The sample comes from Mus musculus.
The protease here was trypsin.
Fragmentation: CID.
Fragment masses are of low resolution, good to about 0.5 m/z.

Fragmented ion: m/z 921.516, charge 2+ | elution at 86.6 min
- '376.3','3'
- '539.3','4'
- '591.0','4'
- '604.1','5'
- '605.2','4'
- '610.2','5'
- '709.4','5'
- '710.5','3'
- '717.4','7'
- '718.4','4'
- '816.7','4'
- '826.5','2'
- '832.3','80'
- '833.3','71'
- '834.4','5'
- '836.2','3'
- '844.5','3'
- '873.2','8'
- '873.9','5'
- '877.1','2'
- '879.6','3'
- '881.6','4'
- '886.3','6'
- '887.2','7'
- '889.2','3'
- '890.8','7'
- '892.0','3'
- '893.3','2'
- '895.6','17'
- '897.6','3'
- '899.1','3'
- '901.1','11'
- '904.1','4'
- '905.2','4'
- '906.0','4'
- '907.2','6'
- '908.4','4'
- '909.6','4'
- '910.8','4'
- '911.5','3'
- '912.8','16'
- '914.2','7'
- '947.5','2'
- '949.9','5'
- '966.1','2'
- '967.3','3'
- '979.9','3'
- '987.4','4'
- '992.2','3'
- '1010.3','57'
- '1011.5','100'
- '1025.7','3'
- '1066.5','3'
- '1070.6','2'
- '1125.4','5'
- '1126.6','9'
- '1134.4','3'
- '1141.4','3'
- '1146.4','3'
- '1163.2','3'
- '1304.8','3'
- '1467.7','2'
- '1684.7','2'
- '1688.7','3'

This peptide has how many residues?
12 residues in total.

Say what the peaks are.
376.3 (y1 +K[TMT6plex]), 539.3 (y2 +Y), 709.4 (y4 +GL), 1010.3 (y7 +PGF), 1125.4 (y8 +D), 604.1 (b3 +[TMT6plex]-TC[Carbamidomethyl]L), 717.4 (b4 +I), 832.3 (b5 +D), 710.5 (y4 iso1)

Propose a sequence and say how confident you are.
  [TMT6plex]-TC[Carbamidomethyl]LIDPGFGLYK[TMT6plex]: 0.95

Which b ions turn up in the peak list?
b3, b4 and b5.

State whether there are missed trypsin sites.
No site was missed.

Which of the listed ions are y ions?
y1, y2, y4, y7 and y8.

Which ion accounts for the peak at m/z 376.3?
The annotation at m/z 376.3 is y1, which stands for the last residue (K), charge 1+.